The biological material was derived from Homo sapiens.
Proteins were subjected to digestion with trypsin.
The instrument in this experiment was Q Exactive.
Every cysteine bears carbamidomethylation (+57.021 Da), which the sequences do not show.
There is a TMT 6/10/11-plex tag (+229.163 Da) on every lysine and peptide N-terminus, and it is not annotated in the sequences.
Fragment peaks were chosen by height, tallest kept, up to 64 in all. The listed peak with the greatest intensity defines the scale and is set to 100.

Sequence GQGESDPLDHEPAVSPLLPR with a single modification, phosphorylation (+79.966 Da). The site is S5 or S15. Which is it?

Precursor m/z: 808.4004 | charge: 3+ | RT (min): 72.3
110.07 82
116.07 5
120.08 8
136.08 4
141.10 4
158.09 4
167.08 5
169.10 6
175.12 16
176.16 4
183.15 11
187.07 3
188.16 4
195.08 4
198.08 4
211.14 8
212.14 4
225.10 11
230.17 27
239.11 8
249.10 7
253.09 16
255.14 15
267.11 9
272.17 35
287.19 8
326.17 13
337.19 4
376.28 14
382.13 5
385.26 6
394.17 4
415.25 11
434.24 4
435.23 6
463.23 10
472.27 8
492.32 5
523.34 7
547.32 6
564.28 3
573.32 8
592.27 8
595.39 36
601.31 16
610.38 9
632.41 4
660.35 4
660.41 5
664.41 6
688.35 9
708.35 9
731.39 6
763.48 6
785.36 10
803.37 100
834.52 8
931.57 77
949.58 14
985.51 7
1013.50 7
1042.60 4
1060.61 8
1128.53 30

Take b5 at 688.35, b6 at 803.37 and b9 at 1128.53: this evidence fits S15 and not S5. Site = S15; peptide = GQGESDPLDHEPAVS[Phospho]PLLPR.

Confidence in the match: firm, 99%
Ions assigned: 110.07: H immonium, 141.10: int PA-28, 158.09: y1-17, 169.10: int PA, 175.12: y1, 183.15: int PL-28, 187.07: int GE, 211.14: int PL, 225.10: int DH-28, 230.17: whole tag, 239.11: int HE-28, 249.10: int HE-18, 253.09: int DH, 255.14: y2-17, 267.11: int HE, 272.17: y2, 287.19: b1, 326.17: int DPL, 382.13: int DHE, 385.26: y3, 415.25: b2, 463.23: int PLDH, 472.27: b3, 573.32: a4, 592.27: int PLDHE, 595.39: y5, 601.31: b4, 660.35: a5, 664.41: y6-98, 688.35: b5, 763.48: y7-98, 785.36: b6-18, 803.37: b6, 834.52: y8-98, 931.57: y9-98, 985.51: a8, 1013.50: b8, 1060.61: y10-98, 1128.53: b9